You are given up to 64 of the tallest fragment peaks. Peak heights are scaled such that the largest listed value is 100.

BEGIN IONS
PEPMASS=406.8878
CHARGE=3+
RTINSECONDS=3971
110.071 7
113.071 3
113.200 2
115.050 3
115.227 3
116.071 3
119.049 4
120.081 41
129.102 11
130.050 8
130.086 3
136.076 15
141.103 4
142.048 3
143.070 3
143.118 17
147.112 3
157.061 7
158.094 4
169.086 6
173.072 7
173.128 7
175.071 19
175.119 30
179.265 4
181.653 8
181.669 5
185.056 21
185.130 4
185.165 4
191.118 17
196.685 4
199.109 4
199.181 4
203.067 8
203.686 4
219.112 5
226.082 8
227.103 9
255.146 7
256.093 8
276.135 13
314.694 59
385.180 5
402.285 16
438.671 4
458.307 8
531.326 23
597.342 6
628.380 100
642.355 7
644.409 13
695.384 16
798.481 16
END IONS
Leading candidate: DSAFGIPEVKR
How sure: secure, 99%
Next best: none
Mods: none | Elemental formula: C54H87N15O17 | Calculated mass: 1217.6404 Da | Cleavages seen: 6 of 10 | Taxon: Mycobacterium tuberculosis | Measured neutral mass: 1217.642 Da | Stretches of unproven order: D1-S2, A3-F4, G5-I6, V9-K10
Interpreted peaks: 120.081 F immonium; 158.094 y1-17; 175.071 a2; 175.119 y1; 185.056 b2-18; 191.118 int AF-28; 199.109 int PE-28; 203.067 b2; 219.112 int AF; 227.103 int PE; 256.093 b3-18; 276.135 int AFG; 314.694 y5(2+); 402.285 y3; 531.326 y4; 628.380 y5; 798.481 y7

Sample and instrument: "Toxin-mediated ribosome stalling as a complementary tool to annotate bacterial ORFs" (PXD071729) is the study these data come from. This one is from Mycobacterium tuberculosis H37Rv. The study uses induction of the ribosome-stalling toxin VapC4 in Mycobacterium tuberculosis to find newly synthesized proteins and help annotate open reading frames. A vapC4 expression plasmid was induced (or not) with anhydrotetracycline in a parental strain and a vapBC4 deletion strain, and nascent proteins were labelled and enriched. Digestion protease: trypsin. Data were collected on Orbitrap Eclipse.